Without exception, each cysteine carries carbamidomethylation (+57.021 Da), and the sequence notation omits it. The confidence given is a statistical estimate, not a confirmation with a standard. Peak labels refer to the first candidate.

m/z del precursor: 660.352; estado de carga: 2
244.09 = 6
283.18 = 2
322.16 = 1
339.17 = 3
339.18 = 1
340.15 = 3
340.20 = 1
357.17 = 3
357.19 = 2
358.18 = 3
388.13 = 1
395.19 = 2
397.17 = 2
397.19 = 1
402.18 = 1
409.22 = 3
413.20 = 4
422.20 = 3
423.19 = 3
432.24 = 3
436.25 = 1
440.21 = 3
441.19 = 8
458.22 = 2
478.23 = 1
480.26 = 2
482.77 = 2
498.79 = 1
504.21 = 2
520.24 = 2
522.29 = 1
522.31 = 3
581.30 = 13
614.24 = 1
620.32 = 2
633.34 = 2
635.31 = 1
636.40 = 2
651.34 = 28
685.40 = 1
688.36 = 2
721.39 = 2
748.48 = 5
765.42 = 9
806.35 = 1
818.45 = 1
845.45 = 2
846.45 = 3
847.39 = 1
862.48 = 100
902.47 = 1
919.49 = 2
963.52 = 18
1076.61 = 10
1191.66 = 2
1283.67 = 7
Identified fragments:
409.22	y(3)+ +YAR
480.26	y(4)+ +A
581.30	y(5)+ +T
765.42	y(7)+ +LA
862.48	y(8)+ +P
963.52	y(9)+ +T
1076.61	y(10)+ +L
244.09	b(2)+ +QD
357.17	b(3)+ +L
458.22	b(4)+ +T
635.31	y(6)-NH3+
845.45	y(8)-NH3+
339.17	b(3)-H2O+
340.15	b(3)-NH3+
440.21	b(4)-H2O+
441.19	b(4)-NH3+
721.39	b(7)-H2O+
651.34	parent-H2O++
Proposed peptides: {"QDLTPLATAYAR": "99%"}
Mods: none
Elemental formula: C58H94N16O19
Explained intensity: 74%
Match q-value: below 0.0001
Neutral mass: 1318.689 Da
Stretches of unproven order: Q1-D2, L6-A7, Y10-R12

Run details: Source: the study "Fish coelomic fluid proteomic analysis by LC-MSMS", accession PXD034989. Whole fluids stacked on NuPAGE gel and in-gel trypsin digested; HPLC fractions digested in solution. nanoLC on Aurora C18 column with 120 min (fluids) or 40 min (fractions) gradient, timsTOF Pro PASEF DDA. Protein cleavage by trypsin. Instrument: timsTOF Pro.